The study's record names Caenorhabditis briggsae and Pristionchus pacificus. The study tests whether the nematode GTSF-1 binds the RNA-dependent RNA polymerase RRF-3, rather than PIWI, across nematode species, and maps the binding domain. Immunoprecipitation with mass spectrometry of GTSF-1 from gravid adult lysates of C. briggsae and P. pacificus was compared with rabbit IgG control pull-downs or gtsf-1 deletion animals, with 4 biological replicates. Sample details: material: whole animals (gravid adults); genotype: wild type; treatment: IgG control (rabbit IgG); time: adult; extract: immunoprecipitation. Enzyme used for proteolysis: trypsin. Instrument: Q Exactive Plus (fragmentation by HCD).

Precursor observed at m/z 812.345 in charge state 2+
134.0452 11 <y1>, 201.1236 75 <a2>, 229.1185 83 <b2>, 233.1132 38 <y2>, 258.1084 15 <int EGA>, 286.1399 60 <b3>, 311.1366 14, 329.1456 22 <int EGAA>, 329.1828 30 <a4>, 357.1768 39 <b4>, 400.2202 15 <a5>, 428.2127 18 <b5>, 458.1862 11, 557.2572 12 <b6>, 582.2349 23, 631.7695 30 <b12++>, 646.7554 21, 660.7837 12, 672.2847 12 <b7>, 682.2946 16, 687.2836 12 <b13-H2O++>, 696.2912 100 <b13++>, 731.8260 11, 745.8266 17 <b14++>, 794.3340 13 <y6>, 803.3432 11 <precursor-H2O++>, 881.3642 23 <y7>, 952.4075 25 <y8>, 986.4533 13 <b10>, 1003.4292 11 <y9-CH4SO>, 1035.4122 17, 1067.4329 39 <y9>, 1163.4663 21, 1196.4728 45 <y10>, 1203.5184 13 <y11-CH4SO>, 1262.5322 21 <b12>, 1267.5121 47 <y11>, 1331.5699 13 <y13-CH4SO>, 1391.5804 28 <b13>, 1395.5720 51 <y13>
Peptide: VEGAAEDASRM[Oxidation]EEVD (confidence 0.99)
PTMs: oxidation on M11; Calculated monoisotopic mass: 1622.6730 Da; Explained intensity: 86%; Bond coverage: 12 of 14; From protein: Heat shock protein 90 (WBGene00107635, A0A8R1YC69); Species: Pristionchus pacificus; Measured neutral mass: 1622.675 Da